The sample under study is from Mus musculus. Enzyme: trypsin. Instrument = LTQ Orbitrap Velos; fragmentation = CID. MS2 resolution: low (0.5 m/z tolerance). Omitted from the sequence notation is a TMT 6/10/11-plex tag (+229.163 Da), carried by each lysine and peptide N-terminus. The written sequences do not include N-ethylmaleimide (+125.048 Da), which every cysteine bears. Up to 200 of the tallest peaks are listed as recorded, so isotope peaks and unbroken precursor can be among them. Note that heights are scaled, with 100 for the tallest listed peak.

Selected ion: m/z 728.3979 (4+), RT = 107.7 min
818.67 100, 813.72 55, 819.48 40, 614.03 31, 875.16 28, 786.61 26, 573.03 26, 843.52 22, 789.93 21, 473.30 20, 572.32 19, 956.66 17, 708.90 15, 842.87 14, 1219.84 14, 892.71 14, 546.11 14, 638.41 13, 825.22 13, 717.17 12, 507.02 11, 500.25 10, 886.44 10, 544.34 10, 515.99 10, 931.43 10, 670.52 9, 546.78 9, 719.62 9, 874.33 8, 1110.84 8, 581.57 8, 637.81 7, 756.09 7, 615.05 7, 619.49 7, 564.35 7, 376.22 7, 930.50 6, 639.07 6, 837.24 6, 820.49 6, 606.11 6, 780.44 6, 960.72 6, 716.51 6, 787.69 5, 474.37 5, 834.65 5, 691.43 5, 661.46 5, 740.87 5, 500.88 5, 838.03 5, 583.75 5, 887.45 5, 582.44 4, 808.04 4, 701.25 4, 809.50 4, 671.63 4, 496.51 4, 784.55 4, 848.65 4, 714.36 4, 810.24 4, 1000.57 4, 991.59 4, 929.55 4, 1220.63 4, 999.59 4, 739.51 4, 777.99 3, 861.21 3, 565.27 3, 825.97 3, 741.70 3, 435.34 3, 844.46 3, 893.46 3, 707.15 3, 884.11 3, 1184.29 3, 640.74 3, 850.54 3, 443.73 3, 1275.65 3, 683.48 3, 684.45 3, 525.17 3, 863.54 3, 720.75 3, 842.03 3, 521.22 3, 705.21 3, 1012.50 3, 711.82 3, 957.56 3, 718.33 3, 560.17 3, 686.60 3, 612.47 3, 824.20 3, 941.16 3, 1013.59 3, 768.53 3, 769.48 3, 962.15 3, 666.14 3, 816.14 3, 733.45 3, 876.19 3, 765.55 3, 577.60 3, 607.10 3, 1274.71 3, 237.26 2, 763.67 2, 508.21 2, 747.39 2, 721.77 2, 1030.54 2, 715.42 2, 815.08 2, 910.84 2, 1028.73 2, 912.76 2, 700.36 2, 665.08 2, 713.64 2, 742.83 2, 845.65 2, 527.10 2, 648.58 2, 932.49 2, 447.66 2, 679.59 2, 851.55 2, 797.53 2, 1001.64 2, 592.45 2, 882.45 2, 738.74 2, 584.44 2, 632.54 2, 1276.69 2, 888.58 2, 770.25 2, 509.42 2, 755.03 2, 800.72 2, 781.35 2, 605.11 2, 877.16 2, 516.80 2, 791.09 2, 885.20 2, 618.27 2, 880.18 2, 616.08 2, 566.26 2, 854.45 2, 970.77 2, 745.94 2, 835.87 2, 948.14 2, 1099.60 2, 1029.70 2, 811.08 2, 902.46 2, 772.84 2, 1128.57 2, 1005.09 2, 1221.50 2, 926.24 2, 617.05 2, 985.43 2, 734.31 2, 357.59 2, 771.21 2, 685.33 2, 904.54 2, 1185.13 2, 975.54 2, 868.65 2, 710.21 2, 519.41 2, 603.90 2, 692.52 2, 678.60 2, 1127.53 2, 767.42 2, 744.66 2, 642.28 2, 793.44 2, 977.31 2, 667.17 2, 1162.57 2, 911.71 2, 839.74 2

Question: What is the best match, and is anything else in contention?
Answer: EQNIGDIQVLNGYFVHYFAPK [0.99]

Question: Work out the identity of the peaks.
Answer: 376.22: y1 | 473.30: y2 | 474.37: y2 M+1 | 500.25: b7++ | 544.34: y3 | 546.11: y7++ | 614.03: b9++ | 638.41: y14+++ | 670.52: b10++ | 691.43: y4 | 692.52: y4 M+1 | 714.36: b4 | 715.42: b4 M+1 | 786.61: y11++ | 842.87: y12++ | 886.44: b6 | 887.45: b6 M+1 | 892.71: y13++ | 956.66: y14++ | 991.59: y6 | 999.59: b7 | 1219.84: b19++